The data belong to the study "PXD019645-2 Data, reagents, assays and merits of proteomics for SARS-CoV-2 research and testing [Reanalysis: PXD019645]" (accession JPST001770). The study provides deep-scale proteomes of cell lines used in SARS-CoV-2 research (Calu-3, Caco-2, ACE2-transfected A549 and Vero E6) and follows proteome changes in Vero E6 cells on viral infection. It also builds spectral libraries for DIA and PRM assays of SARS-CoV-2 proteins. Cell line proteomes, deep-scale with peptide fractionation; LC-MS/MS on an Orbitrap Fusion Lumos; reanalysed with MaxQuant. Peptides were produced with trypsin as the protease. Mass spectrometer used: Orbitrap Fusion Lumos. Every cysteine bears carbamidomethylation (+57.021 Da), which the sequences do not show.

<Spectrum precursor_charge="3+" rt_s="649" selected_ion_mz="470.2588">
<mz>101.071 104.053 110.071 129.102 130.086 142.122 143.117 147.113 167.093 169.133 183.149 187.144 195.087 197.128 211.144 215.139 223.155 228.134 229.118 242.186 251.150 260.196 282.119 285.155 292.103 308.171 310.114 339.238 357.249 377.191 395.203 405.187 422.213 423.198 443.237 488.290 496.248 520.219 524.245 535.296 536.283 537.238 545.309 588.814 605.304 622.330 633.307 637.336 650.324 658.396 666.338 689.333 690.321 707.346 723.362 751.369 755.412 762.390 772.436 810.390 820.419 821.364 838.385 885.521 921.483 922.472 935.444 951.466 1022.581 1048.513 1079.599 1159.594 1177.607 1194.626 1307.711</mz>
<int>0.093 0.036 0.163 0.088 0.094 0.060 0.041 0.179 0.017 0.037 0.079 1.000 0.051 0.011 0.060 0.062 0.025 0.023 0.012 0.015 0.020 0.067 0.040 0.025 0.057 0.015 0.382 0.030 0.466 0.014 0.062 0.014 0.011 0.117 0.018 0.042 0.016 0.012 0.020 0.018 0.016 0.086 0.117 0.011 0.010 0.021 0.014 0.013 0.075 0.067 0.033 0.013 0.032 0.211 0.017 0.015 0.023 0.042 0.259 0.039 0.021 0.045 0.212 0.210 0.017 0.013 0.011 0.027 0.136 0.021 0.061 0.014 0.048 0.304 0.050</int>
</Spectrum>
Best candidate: TIDGHINLGMPLK, probability 0.99
Modified residues: none
Molecular formula: C62H105N17O18S
Theoretical neutral mass: 1407.7544 Da
Precursor error: +0.1 ppm
Backbone bonds with an ion: 12 of 12
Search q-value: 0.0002
Neutral mass: 1407.755 Da
Residues the ladder does not order: none
Fragment ions: {"104.05": "Imm-M", "110.07": "Imm-H", "129.10": "y1-H2O+", "130.09": "y1-NH3+", "147.11": "y1+", "167.09": "GH-CO internal", "183.15": "PL-CO internal", "187.14": "a2+", "195.09": "GH internal", "197.13": "b2-H2O+", "211.14": "PL internal", "215.14": "b2+", "223.16": "HI-CO internal", "228.13": "IN internal", "229.12": "ID internal", "242.19": "y2-H2O+", "251.15": "HI internal", "260.20": "y2+", "285.16": "NLG internal", "308.17": "GHI internal", "310.11": "DGH internal", "339.24": "y3-H2O+", "357.25": "y3+", "422.21": "GHIN internal", "423.20": "IDGH internal", "488.29": "y4+", "496.25": "a5+", "524.25": "b5+", "545.31": "y5+", "588.81": "y11-H2O++", "637.34": "b6+", "658.40": "y6+", "751.37": "b7+", "755.41": "y7-NH3+", "772.44": "y7+", "885.52": "y8+", "921.48": "b9+", "1022.58": "y9+", "1079.60": "y10+", "1177.61": "y11-NH3+", "1194.63": "y11+", "1307.71": "y12+"}